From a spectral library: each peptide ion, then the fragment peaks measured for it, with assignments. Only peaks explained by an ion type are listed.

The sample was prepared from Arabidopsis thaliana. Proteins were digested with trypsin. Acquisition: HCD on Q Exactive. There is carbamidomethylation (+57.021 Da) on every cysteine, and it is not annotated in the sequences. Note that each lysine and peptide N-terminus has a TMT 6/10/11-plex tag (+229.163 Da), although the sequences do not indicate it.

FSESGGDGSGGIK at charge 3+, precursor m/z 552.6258
230.170  58 = intact tag
376.275  100 = y(1)
451.745  18 = y(8)-NH3^2
489.355  19 = y(2)
532.282  14 = y(10)^2
546.381  26 = y(3)
546.619  17 = precursor-H2O^3
546.951  20 = precursor-NH3^3
593.308  13 = b(3)
603.403  25 = y(4)
680.339  8 = b(4)
729.436  11 = y(6)-H2O
909.400  12 = b(7)
966.434  11 = b(8)
1167.502  11 = b(11)
ID confidence: confident, 99%

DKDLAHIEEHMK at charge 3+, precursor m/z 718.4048
110.071  19 = immonium H
230.170  26 = intact tag
322.690  9 = y(3)^2
345.197  8 = b(1)
376.275  36 = y(1)
396.151  4 = int(EEH)
409.244  39 = b(3)^2
442.732  4 = y(5)-H2O^2
465.785  14 = b(4)^2
501.305  37 = b(5)^2
507.316  45 = y(2)
508.273  5 = y(6)^2
569.834  100 = b(6)^2
576.804  11 = y(7)^2
626.376  26 = b(7)^2
644.375  43 = y(3)
668.863  7 = y(9)^2
690.897  37 = b(8)^2
712.400  11 = precursor-H2O^3
755.419  40 = b(9)^2
773.417  31 = y(4)
817.482  30 = b(3)
823.952  16 = b(10)^2
884.448  10 = y(5)-H2O
889.466  5 = b(11)^2
902.456  54 = y(5)
905.008  7 = y(11)^2
930.567  12 = b(4)
973.609  7 = a(5)
1001.599  32 = b(5)
1015.544  25 = y(6)
1110.668  5 = a(6)
1138.658  14 = b(6)
1152.604  6 = y(7)
1223.644  7 = y(8)
1251.737  4 = b(7)
1336.724  5 = y(9)
1509.827  4 = b(9)
ID confidence: confident, 99%

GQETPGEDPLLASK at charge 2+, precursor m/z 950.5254
230.170  36 = intact tag
287.191  9 = b(1)
376.275  18 = y(1)
387.254  5 = a(2)
399.150  8 = int(PGED)
415.249  14 = b(2)
463.308  27 = y(2)
516.296  11 = a(3)
534.344  28 = y(3)
544.292  44 = b(3)
609.289  3 = int(PGEDPL)
617.345  15 = a(4)
627.328  5 = b(4)-H2O
645.340  55 = b(4)
647.434  16 = y(4)
760.506  3 = y(5)
799.417  3 = b(6)
839.556  3 = y(6)-H2O
857.565  100 = y(6)
941.520  17 = precursor-H2O^2
972.600  9 = y(7)
1025.475  5 = b(8)-H2O
1043.484  91 = b(8)
1101.626  3 = y(8)
1158.642  4 = y(9)
1225.622  3 = a(10)
1253.624  9 = b(10)
1255.708  34 = y(10)
1338.711  2 = a(11)
1356.745  7 = y(11)
1366.707  8 = b(11)
1437.745  5 = b(12)
1485.795  3 = y(12)
ID confidence: confident, 99%

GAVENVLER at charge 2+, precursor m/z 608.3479
158.091  10 = y(1)-NH3
175.119  90 = y(1)
230.170  59 = intact tag
243.131  7 = int(LE)
287.132  10 = y(2)-NH3
287.189  11 = b(1)
304.160  7 = y(2)
330.230  7 = a(2)
358.228  19 = b(2)
400.220  15 = y(3)-NH3
417.243  6 = y(3)
429.301  7 = a(3)
457.296  21 = b(3)
586.339  43 = b(4)
599.337  8 = precursor-H2O^2
630.356  22 = y(5)
672.385  5 = a(5)
700.381  100 = b(5)
759.405  12 = y(6)
799.451  73 = b(6)
858.461  12 = y(7)
912.530  30 = b(7)
929.498  12 = y(8)
1041.569  29 = b(8)
ID confidence: confident, 99%

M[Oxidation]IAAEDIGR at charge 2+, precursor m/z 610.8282
158.092  2 = y(1)-NH3
175.119  6 = y(1)
215.113  3 = y(2)-NH3
230.170  6 = intact tag
232.140  2 = y(2)
328.196  1 = y(3)-NH3
345.224  27 = y(3)
377.206  2 = b(1)
426.291  2 = b(2)-CH4SO
460.251  3 = y(4)
497.328  3 = b(3)-CH4SO
561.327  1 = b(3)
568.366  2 = b(4)-CH4SO
578.829  100 = precursor-CH4SO^2
660.332  1 = y(6)
697.408  3 = b(5)-CH4SO
731.369  4 = y(7)
761.409  1 = b(5)
812.434  25 = b(6)-CH4SO
844.452  5 = y(8)
876.435  5 = b(6)
925.517  2 = b(7)-CH4SO
ID confidence: confident, 99%